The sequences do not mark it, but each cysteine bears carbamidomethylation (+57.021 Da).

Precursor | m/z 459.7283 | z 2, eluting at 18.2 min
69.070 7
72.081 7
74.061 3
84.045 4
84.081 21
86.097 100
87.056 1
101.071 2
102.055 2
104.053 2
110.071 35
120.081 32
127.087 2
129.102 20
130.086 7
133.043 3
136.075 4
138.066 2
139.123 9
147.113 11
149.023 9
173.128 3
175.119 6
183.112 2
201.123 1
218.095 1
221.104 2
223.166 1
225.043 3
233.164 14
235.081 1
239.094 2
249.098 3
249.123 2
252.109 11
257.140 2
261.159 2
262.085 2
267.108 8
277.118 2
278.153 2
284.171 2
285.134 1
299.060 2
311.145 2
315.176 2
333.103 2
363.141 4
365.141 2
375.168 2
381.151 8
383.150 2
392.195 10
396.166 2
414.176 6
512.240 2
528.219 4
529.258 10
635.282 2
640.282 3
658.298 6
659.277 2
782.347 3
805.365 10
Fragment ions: y1 +K (147.113); y2 +M (278.153); y3 +N (392.195); y4 +H (529.258); y5 +E (658.298); y6 +F (805.365); b2 +IF (261.159); y1-H2O (129.102); y1-NH3 (130.086); y3-NH3 (375.168); y5-H2O (640.282); a2 (233.164); EH-H2O internal (249.098); FE-CO internal (249.123); HN internal (252.109); EH internal (267.108); FE internal (277.118); EHN-H2O internal (363.141); EHN internal (381.151); HNM internal (383.150); FEH-H2O internal (396.166); FEH internal (414.176); FEHN internal (528.219); imm E-H2O (84.045); imm K-NH3 (84.081); imm L/I (86.097); imm N (87.056); imm E (102.055); imm M (104.053); imm H (110.071); imm F (120.081)
First choice: IFEHNMK
Chance of being right: 99%
Also possible: n/a
Monoisotopic mass: 917.4429 Da
Organism: Schistosoma mansoni
Neutral mass: 917.442 Da
Residues the ladder does not order: none

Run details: In terms of species, the sample is from Schistosoma mansoni. Sample conditions: material: male posterior third (back end); time: adult, 45 days after mouse infection; sex: male. Cleaved with trypsin.